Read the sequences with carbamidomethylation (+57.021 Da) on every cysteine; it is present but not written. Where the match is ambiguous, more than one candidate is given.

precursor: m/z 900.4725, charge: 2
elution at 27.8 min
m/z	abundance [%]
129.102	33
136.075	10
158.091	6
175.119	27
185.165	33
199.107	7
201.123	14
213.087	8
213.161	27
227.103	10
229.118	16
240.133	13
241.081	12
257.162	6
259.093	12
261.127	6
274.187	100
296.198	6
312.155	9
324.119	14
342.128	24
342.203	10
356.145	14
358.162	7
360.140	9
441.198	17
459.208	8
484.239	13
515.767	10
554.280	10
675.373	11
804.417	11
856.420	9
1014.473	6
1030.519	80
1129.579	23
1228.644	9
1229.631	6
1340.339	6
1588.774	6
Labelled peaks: y1+ +R at 175.119 | y2+ +V at 274.187 | y6+ at 675.373 | y7+ +E at 804.417 | y9+ +PE at 1030.519 | y9++ at 515.767 | y10+ +V at 1129.579 | y11+ +V at 1228.644 | b2+ +LV at 213.161 | b3+ +E at 342.203 | y1-NH3+ at 158.091 | y2-NH3+ at 257.162 | b5-H2O+ at 554.280 | a2+ at 185.165 | PE-CO internal at 199.107 | TV internal at 201.123 | PE internal at 227.103 | VE internal at 229.118 | EE-H2O internal at 241.081 | EE internal at 259.093 | VVP internal at 296.198 | EET-H2O internal at 342.128 | PEE internal at 356.145 | VEE internal at 358.162 | EET internal at 360.140 | VEET internal at 459.208 | PEEK internal at 484.239
Peptide candidates:
#1 LVEETVVPEEKSADVR (firm, 99%)
Modifications: none; Precursor mass error: -0.5 ppm; Measured neutral mass: 1798.930 Da; Residues the ladder does not order: L1-V2, E4-T5, P8-E9, K11-D14

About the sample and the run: Sample details: run type: standard. Fragmentation was done with HCD. The peptides are synthetic standards.